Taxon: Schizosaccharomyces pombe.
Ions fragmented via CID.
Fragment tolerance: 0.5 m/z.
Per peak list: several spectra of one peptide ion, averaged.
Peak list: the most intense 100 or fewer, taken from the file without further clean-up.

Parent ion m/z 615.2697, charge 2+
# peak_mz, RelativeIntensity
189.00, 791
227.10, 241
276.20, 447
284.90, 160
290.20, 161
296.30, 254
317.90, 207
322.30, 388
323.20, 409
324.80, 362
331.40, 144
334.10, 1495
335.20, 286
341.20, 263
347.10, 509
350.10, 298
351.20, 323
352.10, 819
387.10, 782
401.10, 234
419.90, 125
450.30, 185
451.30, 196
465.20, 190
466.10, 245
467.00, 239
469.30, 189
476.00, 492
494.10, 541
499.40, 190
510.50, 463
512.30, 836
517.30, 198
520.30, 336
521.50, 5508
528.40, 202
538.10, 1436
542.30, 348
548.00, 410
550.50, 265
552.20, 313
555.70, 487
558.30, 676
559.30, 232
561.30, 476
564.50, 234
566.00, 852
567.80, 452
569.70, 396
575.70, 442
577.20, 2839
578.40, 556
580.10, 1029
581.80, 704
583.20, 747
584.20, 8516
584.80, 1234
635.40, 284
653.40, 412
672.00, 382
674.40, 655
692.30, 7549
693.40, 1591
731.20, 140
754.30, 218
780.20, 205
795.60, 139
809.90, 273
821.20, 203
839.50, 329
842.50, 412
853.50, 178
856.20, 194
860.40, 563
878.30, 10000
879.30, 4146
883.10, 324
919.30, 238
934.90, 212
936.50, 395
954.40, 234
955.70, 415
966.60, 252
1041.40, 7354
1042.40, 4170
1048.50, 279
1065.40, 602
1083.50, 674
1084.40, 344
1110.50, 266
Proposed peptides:
1. TSYWDTEAEK - very strong, 99%
Calculated mass: 1228.5248 Da
Matched intensity: 62%
Bonds covered: 8 of 9
Identified fragments: [(189.00, "b2"), (276.20, "y2"), (334.10, "b3-H2O"), (347.10, "y3"), (352.10, "b3"), (512.30, "y8-H2O 2+"), (521.50, "y8 2+"), (538.10, "b4"), (577.20, "y5"), (692.30, "y6"), (693.40, "y6 M+1"), (754.30, "b6"), (860.40, "y7-H2O"), (878.30, "y7"), (879.30, "y7 M+1"), (954.40, "b8"), (1041.40, "y8"), (1042.40, "y8 M+1"), (1065.40, "b9-H2O"), (1083.50, "b9"), (1084.40, "b9 M+1"), (1110.50, "y9-H2O")]